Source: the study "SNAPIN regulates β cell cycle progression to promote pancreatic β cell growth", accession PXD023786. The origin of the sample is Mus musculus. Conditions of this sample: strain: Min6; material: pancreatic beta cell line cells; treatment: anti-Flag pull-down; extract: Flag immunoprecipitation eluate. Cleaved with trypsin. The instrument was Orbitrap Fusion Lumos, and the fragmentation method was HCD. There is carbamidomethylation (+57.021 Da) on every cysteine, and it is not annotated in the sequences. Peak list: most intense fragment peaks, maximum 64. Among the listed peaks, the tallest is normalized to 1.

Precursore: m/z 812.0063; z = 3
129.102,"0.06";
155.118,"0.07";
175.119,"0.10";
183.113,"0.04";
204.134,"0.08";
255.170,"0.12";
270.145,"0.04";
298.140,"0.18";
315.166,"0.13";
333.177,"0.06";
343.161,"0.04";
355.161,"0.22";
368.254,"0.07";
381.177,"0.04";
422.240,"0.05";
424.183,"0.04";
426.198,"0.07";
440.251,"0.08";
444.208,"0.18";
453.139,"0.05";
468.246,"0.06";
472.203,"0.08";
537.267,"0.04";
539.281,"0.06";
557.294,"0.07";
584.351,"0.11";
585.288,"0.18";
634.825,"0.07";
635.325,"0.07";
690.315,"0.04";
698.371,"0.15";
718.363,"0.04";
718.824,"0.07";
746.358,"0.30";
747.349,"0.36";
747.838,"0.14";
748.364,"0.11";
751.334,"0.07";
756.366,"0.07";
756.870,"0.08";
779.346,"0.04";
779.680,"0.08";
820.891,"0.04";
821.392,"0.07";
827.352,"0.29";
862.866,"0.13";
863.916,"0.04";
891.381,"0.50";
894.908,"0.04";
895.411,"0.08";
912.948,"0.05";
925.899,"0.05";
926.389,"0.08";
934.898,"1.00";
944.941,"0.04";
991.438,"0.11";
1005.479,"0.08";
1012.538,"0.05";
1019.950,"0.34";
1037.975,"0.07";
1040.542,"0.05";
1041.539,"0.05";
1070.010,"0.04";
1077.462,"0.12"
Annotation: 175.119 [y(1)], 690.315 [y(16)²⁺], 718.824 [y(17)²⁺], 827.352 [y(19)²⁺], 862.866 [y(20)²⁺], 891.381 [y(21)²⁺], 934.898 [y(22)²⁺], 991.438 [y(23)²⁺], 1019.950 [y(24)²⁺], 1077.462 [y(25)²⁺], 453.139 [b(4)], 925.899 [y(22)-H2O²⁺], 926.389 [y(22)-NH3²⁺], 183.113 [b(2)-H3PO4], 298.140 [b(3)-H3PO4], 355.161 [b(4)-H3PO4], 468.246 [b(5)-H3PO4], 779.346 [prec-H3PO4³⁺], 315.166 [int(GLSG)], 779.680 [prec-H3PO4³⁺ M+1]
Putative peptide: S[Phospho]LDGLSGACGGGGSSSSGETGAGGGRR, probability 0.85 or something unlisted, probability 0.15
Molecular formula: C88H149N34O43PS
Calculated mass: 2432.9976 Da
Precursor error: -0.2 ppm
Protein's organism: Mus musculus